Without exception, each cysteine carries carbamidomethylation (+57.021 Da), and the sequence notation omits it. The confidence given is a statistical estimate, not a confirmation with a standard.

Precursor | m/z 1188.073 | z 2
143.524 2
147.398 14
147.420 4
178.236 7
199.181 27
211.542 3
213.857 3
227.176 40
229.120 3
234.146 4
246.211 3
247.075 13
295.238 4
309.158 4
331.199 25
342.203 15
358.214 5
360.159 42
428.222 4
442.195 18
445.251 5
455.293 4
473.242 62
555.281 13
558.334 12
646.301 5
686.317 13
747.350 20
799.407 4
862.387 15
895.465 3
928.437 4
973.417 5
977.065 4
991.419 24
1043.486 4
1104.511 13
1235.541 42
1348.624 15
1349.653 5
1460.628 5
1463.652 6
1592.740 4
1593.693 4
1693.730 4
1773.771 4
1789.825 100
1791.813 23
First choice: LLMDIPTQDIMIEDTGEEPSK
Posterior probability: 99%
PTMs: none
Matched intensity: 76%
Cleavages seen: 14 of 20
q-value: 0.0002
Source protein: Uncharacterized protein LOC113505422 (LOC113505422, A0A7E5WSV0)
Position in protein: 66-86
Taxon: Trichoplusia ni
Neutral mass: 2374.131 Da
Assigned peaks: a2 (199.181) | b2 (227.176) | DI internal (229.120) | y2 (234.146) | MD internal (247.075) | y3 (331.199) | b3 (358.214) | LMD internal (360.159) | PTQD internal (442.195) | a4 (445.251) | b4 (473.242) | y6 (646.301) | PTQDIM internal (686.317) | y7 (747.350) | y8 (862.387) | b8-NH3 (895.465) | y9-H2O (973.417) | y9 (991.419) | y10 (1104.511) | y11 (1235.541) | y12 (1348.624) | y13 (1463.652) | y16 (1789.825)

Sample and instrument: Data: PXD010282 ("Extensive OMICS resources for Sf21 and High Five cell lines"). Organisms in this study: Spodoptera frugiperda and Trichoplusia ni. Experimental condition: strain: High Five; material: cells; extract: tryptic peptides, high pH reversed-phase prefractionated; method: MaxQuant Andromeda peak list, HCD FTMS. Peptides were produced with trypsin as the protease. Where isotope peaks gave a fragment's charge, it was converted to its singly charged m/z.